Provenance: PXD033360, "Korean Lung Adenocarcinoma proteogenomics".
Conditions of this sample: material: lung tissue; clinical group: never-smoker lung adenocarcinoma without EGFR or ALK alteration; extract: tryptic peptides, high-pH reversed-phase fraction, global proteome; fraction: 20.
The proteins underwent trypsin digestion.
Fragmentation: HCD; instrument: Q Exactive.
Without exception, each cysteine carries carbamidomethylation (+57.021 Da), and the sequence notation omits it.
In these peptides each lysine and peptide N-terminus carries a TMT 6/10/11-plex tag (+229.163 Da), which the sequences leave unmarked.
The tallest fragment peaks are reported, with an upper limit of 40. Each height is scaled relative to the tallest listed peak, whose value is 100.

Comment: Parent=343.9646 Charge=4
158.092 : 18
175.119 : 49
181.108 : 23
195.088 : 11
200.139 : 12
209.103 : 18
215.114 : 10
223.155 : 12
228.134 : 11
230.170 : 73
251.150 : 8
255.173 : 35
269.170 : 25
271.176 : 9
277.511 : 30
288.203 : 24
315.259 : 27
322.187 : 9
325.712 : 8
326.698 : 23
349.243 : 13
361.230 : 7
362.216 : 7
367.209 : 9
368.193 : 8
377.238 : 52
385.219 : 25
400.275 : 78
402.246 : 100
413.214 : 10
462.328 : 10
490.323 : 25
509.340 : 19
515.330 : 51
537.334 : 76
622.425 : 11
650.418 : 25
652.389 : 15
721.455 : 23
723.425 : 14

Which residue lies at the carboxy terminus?
Arginine, symbol R.

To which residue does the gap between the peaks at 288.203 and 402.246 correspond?
The gap comes to 114.043. The residue that fits is asparagine (N), residue mass 114.043.

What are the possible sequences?
IGHIAHLNLR (0.99)

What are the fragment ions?
175.119 y1 +R, 288.203 y2 +L, 402.246 y3 +N, 515.330 y4 +L, 652.389 y5 +H, 326.698 y5^2, 723.425 y6 +A, 362.216 y6^2, 400.275 b2 +IG, 537.334 b3 +H, 269.170 b3^2, 650.418 b4 +I, 325.712 b4^2, 721.455 b5 +A, 361.230 b5^2, 158.092 y1-17, 271.176 y2-17, 385.219 y3-17, 315.259 a1, 509.340 a3, 622.425 a4, 181.108 int AH-28, 195.088 int GH, 200.139 int LN-28, 209.103 int AH, 223.155 int HI-28, 228.134 int LN, 251.150 int HI, 322.187 int HIA, 230.170 whole tag